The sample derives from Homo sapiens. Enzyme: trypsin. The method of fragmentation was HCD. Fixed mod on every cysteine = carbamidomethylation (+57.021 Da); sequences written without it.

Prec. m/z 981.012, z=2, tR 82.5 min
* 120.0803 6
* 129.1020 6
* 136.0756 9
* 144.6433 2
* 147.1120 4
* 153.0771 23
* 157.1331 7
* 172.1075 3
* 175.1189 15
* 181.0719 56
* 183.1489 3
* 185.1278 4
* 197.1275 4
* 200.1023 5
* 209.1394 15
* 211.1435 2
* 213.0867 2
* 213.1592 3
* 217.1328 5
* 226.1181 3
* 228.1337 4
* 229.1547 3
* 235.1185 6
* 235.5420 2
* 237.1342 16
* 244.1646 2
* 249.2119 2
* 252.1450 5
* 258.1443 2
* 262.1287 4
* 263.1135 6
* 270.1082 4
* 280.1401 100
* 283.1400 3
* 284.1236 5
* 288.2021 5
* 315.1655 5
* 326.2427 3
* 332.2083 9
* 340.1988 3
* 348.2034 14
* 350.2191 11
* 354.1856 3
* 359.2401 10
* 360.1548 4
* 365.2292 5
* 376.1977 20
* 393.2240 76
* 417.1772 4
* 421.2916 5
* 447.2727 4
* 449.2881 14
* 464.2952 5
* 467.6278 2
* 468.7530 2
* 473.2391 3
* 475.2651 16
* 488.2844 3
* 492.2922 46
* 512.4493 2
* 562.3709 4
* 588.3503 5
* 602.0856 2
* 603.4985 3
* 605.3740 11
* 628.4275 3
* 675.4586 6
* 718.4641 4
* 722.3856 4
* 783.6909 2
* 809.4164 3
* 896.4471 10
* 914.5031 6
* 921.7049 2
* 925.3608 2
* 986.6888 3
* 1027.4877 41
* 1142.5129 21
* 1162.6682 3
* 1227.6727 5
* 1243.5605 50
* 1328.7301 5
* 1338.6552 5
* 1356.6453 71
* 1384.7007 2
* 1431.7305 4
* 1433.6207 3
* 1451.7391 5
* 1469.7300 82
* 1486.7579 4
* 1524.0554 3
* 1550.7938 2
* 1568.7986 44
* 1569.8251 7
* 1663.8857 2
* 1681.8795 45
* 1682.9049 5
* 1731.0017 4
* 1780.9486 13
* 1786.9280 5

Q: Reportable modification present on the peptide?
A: Yes. To report: carbamylation on the N-terminus.

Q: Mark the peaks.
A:
m/z 175.1189: y1
m/z 288.2021: y2
m/z 359.2401: y3
m/z 488.2844: y4
m/z 722.3856: y6
m/z 809.4164: y7
m/z 896.4471: y8
m/z 1027.4877: y9
m/z 1142.5129: y10
m/z 1243.5605: y11
m/z 1356.6453: y12
m/z 1469.7300: y13
m/z 1568.7986: y14
m/z 1681.8795: y15
m/z 1780.9486: y16
m/z 181.0719: b1
m/z 280.1401: b2
m/z 393.2240: b3
m/z 492.2922: b4
m/z 605.3740: b5
m/z 718.4641: b6
m/z 1550.7938: y14-H2O
m/z 1663.8857: y15-H2O
m/z 262.1287: b2-H2O
m/z 1384.7007: b12-H2O
m/z 153.0771: a1
m/z 252.1450: a2
m/z 365.2292: a3
m/z 464.2952: a4
m/z 157.1331: AL-CO internal
m/z 185.1278: AL internal
m/z 213.1592: VL internal
m/z 326.2427: LVI internal
m/z 136.0756: imm Y

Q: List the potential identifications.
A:
1. [+43.0058]-HVLVILTDMSSYAEALR | very high

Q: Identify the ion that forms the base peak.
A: m/z 280.1401 represents b2, namely the first 2 residues (HV), charge 1+.

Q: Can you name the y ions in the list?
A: y1, y2, y3, y4, y6, y7, y8, y9, y10, y11, y12, y13, y14, y15 and y16.

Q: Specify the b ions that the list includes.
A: b1, b2, b3, b4, b5 and b6.

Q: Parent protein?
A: V-type proton ATPase subunit B, kidney isoform (ATP6V1B1, P15313), residues 286 to 302; it is shared, with other genes numbering 1.